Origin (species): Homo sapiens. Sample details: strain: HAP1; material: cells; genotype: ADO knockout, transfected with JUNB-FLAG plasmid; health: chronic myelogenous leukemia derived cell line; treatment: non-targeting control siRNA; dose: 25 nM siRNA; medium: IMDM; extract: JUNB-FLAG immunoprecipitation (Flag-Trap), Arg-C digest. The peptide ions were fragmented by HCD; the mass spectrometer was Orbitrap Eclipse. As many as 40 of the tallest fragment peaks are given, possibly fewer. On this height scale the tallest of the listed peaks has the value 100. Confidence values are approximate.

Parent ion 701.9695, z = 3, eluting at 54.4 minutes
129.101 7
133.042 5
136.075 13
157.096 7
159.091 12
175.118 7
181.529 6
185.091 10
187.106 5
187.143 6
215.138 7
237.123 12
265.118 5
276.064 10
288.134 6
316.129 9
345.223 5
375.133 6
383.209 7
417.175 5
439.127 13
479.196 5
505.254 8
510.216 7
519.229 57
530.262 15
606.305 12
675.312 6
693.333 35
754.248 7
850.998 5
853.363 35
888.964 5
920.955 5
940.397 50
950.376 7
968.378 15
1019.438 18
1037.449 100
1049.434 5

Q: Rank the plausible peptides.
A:
1) LTWEYC[+57.0215]DVPSC[+57.0215]STC[+57.0215]GLR [0.99]

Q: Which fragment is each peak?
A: y(1) (175.12); y(3) (345.22); y(4) (505.25); y(5) (606.31); y(8) (940.40); y(9) (1037.45); y(9)^2 (519.23); b(2) (215.14); b(4) (530.26); b(5) (693.33); b(6) (853.36); b(7) (968.38); y(9)-H2O (1019.44); y(9)-H2O^2 (510.22); b(3)-H2O (383.21); b(5)-H2O (675.31); b(7)-H2O (950.38); b(8)-H2O (1049.43); a(2) (187.14); PS-CO internal (157.10); PS internal (185.09); C[+57.0215]D internal (276.06); TW internal (288.13); WE internal (316.13); C[+57.0215]DV internal (375.13); TWE internal (417.18); YC[+57.0215]D internal (439.13); WEY internal (479.20); imm. C(cam) (133.04); imm. Y (136.08); imm. W (159.09)

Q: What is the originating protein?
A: Tissue-type plasminogen activator (PLAT, P00750), residues 286 to 302.

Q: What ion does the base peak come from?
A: The peak at m/z 1037.449 is assigned to y(9), which represents the last 9 residues (PSCSTCGLR), charge 1+.

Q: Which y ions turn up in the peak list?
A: y1, y3, y4, y5, y8 and y9.

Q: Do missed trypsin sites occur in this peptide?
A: Missed sites: 0.